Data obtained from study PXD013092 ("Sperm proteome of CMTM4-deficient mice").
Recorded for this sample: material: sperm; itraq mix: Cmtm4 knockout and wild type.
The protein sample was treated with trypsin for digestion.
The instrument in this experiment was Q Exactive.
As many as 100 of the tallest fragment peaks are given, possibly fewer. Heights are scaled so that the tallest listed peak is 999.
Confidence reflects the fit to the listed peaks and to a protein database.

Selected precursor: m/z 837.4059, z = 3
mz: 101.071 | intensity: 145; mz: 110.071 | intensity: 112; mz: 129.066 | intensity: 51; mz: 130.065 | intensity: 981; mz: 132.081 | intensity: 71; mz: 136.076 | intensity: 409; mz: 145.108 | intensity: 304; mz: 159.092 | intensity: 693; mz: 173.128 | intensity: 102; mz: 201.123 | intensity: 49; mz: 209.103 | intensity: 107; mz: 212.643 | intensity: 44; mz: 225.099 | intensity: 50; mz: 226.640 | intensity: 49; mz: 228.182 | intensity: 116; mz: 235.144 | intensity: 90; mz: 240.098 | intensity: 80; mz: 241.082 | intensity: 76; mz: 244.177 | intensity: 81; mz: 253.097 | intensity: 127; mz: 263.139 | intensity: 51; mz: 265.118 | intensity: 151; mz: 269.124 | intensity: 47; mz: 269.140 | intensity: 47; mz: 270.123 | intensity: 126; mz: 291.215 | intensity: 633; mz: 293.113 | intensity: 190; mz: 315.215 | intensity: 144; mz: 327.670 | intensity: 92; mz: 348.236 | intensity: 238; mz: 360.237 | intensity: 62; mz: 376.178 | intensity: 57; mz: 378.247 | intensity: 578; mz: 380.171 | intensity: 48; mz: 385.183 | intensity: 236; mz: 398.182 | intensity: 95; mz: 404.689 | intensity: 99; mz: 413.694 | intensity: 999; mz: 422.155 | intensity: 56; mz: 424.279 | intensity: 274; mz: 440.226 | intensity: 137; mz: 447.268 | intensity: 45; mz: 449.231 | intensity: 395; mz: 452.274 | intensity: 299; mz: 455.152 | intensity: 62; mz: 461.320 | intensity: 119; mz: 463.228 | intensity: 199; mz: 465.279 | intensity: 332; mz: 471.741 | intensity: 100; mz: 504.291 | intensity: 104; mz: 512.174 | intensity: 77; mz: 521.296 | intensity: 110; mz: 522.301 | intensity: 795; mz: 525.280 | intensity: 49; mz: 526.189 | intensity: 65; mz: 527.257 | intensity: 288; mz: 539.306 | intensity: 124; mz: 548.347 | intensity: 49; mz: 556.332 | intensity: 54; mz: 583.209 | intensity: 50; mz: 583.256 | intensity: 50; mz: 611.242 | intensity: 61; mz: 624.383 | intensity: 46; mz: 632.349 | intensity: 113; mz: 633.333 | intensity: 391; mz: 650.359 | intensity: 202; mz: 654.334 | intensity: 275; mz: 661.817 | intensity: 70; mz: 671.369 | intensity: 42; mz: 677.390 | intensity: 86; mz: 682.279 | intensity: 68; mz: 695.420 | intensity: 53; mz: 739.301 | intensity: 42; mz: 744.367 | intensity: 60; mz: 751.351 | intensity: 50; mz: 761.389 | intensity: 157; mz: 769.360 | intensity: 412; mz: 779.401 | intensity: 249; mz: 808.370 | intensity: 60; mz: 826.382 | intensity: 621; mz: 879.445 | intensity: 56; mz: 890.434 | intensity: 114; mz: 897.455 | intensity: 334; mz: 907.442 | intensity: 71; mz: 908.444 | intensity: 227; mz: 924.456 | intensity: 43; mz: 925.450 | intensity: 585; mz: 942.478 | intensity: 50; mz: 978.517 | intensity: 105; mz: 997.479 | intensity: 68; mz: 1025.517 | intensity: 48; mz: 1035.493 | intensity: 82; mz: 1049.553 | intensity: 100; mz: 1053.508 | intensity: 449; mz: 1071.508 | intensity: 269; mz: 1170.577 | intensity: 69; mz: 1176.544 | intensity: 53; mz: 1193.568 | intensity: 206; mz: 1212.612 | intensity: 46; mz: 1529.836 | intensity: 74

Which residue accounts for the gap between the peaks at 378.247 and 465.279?
gap=87.032; residue=serine (S); residue mass=87.032

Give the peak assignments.
291.215 [y1 +K[iTRAQ4plex]]; 378.247 [y2 +S]; 465.279 [y3 +S]; 522.301 [y4 +G]; 650.359 [y5 +Q]; 779.401 [y6 +E]; 908.444 [y7 +E]; 1071.508 [y8 +Y]; 1170.577 [y9 +V]; 244.177 [b1 +[iTRAQ4plex]-V]; 315.215 [b2 +A]; 452.274 [b3 +H]; 226.640 [b3++]; 539.306 [b4 +S]; 654.334 [b5 +D]; 327.670 [b5++]; 769.360 [b6 +D]; 385.183 [b6++]; 826.382 [b7 +G]; 413.694 [b7++]; 925.450 [b8 +V]; 463.228 [b8++]; 1053.508 [b9 +Q]; 527.257 [b9++]; 360.237 [y2-H2O]; 447.268 [y3-H2O]; 504.291 [y4-H2O]; 632.349 [y5-H2O]; 633.333 [y5-NH3]; 761.389 [y6-H2O]; 890.434 [y7-H2O]; 521.296 [b4-H2O]; 751.351 [b6-H2O]; 376.178 [b6-H2O++]; 808.370 [b7-H2O]; 404.689 [b7-H2O++]; 907.442 [b8-H2O]; 1035.493 [b9-H2O]; 661.817 [b11-H2O++]; 424.279 [a3]; 897.455 [a8]; 1025.517 [a9]; 173.128 [internal TV-CO]; 201.123 [internal TV]; 209.103 [internal AH]; 225.099 [internal HS]; 235.144 [internal VY-CO]; 263.139 [internal VY]; 265.118 [internal YE-CO]; 293.113 [internal YE]; 422.155 [internal YEE]; 455.152 [internal HSDD]; 101.071 [immonium Q]; 110.071 [immonium H]; 136.076 [immonium Y]; 159.092 [immonium W]; 145.108 [whole tag]

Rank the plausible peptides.
[iTRAQ4plex]-VAHSDDGVQWTVYEEQGSSK[iTRAQ4plex]
Confidence in the match: secure